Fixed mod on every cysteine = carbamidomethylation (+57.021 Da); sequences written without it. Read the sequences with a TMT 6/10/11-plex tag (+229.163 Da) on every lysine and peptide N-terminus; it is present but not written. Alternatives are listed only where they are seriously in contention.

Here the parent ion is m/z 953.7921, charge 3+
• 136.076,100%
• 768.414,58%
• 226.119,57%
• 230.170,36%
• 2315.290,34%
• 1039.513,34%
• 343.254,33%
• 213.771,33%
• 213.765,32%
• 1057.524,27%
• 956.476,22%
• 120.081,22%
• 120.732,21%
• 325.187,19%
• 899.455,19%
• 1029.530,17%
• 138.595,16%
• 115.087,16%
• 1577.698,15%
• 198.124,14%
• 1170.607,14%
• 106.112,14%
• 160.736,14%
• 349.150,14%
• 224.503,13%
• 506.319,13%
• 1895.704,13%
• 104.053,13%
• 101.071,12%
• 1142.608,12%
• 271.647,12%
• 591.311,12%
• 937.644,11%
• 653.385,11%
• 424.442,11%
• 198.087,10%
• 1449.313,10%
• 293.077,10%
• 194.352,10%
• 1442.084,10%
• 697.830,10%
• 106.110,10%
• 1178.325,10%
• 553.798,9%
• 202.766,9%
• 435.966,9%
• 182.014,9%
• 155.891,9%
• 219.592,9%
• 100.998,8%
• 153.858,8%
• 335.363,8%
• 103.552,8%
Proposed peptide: LYFDMGTLYQSFANYYYPQVF
Confidence: 0.90
Modifications: only the fixed ones; Elemental formula: C137[13C]4H188N25[15N]O36S; Share of listed intensity explained: 49%; Protein match: Glutathione S-transferase D1 (GstD1, P20432); Residues: 98-118; Peptide ends: one end was not made by the enzyme; Order not shown by the fragments: Y9-F21
Assigned peaks:
| m/z | ion |
|---|---|
| 101.071 | immonium Q |
| 104.053 | immonium M |
| 120.081 | immonium F |
| 136.076 | immonium Y |
| 230.170 | cleaved tag |
| 325.187 | internal-PQV |
| 343.254 | b1 |
| 349.150 | internal-ANY |
| 506.319 | b2 |
| 653.385 | b3 |
| 768.414 | b4 |
| 899.455 | b5 |
| 956.476 | b6 |
| 1029.530 | a7 |
| 1039.513 | b7-H2O |
| 1057.524 | b7 |
| 1142.608 | a8 |
| 1170.607 | b8 |

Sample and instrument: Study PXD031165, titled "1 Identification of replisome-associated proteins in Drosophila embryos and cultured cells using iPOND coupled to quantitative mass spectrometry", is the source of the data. The sample is from Drosophila melanogaster. Proteolytic enzyme: trypsin. Fragmentation = HCD.